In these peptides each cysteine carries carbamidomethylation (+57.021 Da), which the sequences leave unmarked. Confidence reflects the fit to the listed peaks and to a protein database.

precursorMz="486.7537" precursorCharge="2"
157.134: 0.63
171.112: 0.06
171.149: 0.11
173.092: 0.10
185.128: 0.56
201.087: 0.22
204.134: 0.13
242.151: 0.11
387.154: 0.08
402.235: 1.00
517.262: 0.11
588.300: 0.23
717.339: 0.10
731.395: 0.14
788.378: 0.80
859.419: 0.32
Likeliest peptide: LAAEADPTGK
Estimated probability: 99%
Next best: nothing close
Formula: C41H69N11O16
Calculated monoisotopic mass: 971.4924 Da
Precursor mass error: +0.5 ppm
Intensity explained: 91%
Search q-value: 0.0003
Source protein: Glutathione s-transferase (THAPSDRAFT_269866, B8LCI6)
Observed mass: 971.493 Da
Assigned peaks: 204.13 y2; 402.24 y4; 517.26 y5; 588.30 y6; 717.34 y7; 788.38 y8; 859.42 y9; 185.13 b2; 157.13 a2; 173.09 int AE-28; 201.09 int AE; 387.15 int AEAD

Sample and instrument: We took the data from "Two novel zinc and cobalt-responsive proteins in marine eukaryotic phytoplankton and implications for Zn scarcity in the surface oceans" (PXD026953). Experimental condition: organism: Thalassiosira pseudonana; strain: CCMP1335; material: whole cells; treatment: cobalt added (no zinc); time: log phase; medium: EDTA-buffered trace metal seawater medium. Proteins were subjected to digestion with trypsin. Measurements were performed with Q Exactive as the instrument.